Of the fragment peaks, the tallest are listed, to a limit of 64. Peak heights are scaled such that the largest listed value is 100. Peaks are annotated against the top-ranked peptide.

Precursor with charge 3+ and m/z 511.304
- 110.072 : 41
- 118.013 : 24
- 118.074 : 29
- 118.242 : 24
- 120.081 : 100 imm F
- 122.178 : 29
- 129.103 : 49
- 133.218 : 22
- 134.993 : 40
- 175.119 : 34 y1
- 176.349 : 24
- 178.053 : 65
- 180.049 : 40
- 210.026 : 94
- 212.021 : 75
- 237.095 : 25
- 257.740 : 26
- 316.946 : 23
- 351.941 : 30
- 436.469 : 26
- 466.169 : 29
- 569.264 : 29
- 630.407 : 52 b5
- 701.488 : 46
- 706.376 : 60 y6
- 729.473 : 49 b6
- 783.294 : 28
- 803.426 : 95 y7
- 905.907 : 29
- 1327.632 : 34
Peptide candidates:
#1 KRFVVVPSTIETR 90%
PTMs: none | Theoretical neutral mass: 1530.8882 Da | Bonds covered: 4 of 12 | Species: Leishmania tarentolae | Neutral mass: 1530.890 Da

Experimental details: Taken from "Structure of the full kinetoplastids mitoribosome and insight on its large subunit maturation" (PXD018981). Species in the dataset: Leishmania tarentolae and Trypanosoma cruzi cruzi. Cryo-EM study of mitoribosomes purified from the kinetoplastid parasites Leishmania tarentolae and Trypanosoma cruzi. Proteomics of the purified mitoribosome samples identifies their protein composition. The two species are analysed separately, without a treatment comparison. Proteolysis was carried out with trypsin. The peptides were measured on Q Exactive.